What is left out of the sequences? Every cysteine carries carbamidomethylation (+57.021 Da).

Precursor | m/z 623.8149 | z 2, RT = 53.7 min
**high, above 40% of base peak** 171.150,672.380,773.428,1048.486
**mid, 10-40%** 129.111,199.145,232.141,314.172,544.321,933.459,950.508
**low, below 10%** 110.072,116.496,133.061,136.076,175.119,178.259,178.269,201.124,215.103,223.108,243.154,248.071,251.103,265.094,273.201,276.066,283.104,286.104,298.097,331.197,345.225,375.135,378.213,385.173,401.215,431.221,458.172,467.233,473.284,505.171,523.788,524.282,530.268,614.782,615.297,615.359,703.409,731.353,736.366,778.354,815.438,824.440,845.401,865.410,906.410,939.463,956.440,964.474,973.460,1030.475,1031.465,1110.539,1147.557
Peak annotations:
1048.49 → y10+
171.15 → a2+
672.38 → y7+
773.43 → y8+
933.46 → y9+
199.15 → b2+
544.32 → y5+
314.17 → b3+
232.14 → y2+
615.36 → y6+
175.12 → y1+
345.23 → y3+
473.28 → y4+
276.07 → internal-DC
1147.56 → y11+
378.21 → y8-H2O++
1030.48 → y10-H2O+
1031.47 → y10-NH3+
215.10 → internal-VD
248.07 → internal-DC-CO
467.23 → y9++
615.30 → precursor-NH3++
375.14 → internal-VDC
Match: VVDCTGAAQIGR, 0.99
Elemental formula: C50H87N17O18S
Matched intensity: 71%
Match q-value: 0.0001
Measured neutral mass: 1245.615 Da

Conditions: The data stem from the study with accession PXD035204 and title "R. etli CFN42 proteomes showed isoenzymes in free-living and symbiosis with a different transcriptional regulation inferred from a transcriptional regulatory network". The biological material was derived from Rhizobium etli CFN 42. Recorded for this sample: strain: CFN42; material: free-living cells; setting: free-living culture; time: 6 h growth; medium: minimal medium with ammonium chloride and succinate. The proteins had been digested by trypsin. Instrument: LTQ; fragmentation: HCD.